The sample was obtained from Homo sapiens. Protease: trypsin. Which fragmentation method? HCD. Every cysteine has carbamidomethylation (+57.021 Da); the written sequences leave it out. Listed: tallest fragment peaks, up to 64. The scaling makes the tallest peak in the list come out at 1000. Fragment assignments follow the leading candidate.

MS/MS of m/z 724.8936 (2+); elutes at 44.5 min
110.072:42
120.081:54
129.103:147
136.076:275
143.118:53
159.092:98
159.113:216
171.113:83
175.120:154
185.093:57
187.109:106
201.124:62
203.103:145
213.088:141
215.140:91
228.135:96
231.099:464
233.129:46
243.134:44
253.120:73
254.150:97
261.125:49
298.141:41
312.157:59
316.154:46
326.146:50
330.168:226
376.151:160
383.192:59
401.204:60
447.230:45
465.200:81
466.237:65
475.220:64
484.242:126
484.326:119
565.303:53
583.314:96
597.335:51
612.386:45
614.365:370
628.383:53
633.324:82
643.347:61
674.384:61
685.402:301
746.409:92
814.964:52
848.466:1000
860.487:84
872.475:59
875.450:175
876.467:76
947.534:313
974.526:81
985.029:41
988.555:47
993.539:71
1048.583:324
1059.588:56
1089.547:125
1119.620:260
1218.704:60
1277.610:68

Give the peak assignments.
175.120 = y1 +R, 614.365 = y6, 685.402 = y7 +A, 848.466 = y8 +Y, 947.534 = y9 +V, 1048.583 = y10 +T, 1119.620 = y11 +A, 231.099 = b2 +TE, 330.168 = b3 +V, 401.204 = b4 +A, 597.335 = y6-NH3, 213.088 = b2-H2O, 312.157 = b3-H2O, 383.192 = b4-H2O, 484.242 = b5-H2O, 583.314 = b6-H2O, 203.103 = a2, 143.118 = int(VA-CO), 171.113 = int(VA), 201.124 = int(TV), 136.076 = imm. Y

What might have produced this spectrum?
TEVATVYAPALSAR
ID confidence: firm, 99%

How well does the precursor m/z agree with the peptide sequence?
Error +3.8 ppm vs. calculated m/z 724.8908.

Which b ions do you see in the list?
b2, b3 and b4.